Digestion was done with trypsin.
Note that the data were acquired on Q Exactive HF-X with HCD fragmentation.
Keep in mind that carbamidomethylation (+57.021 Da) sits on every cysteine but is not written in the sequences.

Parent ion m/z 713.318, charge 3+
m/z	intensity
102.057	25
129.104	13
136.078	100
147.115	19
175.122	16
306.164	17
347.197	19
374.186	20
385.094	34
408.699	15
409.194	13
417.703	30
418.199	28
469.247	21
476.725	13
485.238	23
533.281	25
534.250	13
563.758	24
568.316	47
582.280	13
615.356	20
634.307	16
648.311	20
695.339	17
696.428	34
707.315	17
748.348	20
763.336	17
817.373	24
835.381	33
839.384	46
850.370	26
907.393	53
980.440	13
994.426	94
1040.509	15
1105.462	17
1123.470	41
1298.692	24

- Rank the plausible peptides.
  QTGQHVNSYESGSDDWAEK
P(correct): 99%
Other candidates: none

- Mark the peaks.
  102.057: imm E, 129.104: y1-18, 136.078: imm Y, 147.115: y1, 347.197: y3, 374.186: b7-18^2, 417.703: b8-18^2, 418.199: b8-17^2, 533.281: y4, 534.250: b5-18, 563.758: b10-18^2, 634.307: b6-17, 648.311: y5, 707.315: parent-18^3, 748.348: b7-17, 763.336: y6, 835.381: b8-17, 850.370: y7, 907.393: y8, 994.426: y9, 1105.462: y10-18, 1123.470: y10

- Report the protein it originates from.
  DUF1510 domain-containing protein (BTBSAS_110038, A0A291KHM4, Brochothrix thermosphacta), residues 148 to 166.

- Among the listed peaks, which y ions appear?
  y1, y3, y4, y5, y6, y7, y8, y9 and y10.